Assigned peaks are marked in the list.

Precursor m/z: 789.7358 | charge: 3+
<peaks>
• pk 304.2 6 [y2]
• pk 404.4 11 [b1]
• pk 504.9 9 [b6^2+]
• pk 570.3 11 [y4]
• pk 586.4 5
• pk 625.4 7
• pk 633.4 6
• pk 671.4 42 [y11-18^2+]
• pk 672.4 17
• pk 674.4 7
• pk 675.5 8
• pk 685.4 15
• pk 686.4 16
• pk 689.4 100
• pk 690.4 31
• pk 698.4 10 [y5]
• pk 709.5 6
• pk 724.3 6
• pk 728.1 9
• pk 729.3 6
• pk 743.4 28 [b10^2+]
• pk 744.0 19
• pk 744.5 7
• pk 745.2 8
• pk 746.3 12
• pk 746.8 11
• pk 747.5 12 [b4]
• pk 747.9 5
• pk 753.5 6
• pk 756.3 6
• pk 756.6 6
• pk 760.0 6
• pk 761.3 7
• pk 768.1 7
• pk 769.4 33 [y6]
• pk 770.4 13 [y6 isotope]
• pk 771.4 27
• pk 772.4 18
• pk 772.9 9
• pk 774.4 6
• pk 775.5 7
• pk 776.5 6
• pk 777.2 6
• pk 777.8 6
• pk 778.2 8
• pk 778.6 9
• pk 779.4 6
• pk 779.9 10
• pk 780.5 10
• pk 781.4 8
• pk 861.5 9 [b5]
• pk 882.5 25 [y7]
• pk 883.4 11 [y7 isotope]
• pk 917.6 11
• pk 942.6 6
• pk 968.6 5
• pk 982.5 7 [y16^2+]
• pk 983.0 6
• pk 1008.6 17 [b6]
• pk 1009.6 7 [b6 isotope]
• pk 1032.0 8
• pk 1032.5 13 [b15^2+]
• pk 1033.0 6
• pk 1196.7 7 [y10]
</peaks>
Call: (+304.21)-VTLENFYSNLIAQHEER - firm, 99%
Modified residues: an iTRAQ 8-plex tag on the N-terminus; Bond coverage: 10 of 16; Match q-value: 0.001; Precursor neutral mass: 2366.186 Da

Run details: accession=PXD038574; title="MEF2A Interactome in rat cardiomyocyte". Species of origin: Rattus norvegicus. The sample: strain: Sprague Dawley; material: primary neonatal cardiomyocytes; treatment: anti-Flag immunoprecipitation; medium: DMEM/F12 with 10% fetal bovine serum; mixed conditions: 3 Flag-MEF2A transfected and 3 non-transfected control IPs. Digestion enzyme: trypsin. MS instrument: Orbitrap Fusion | fragmentation: CID. Fragments were measured at unit resolution, so match them within 0.5 m/z.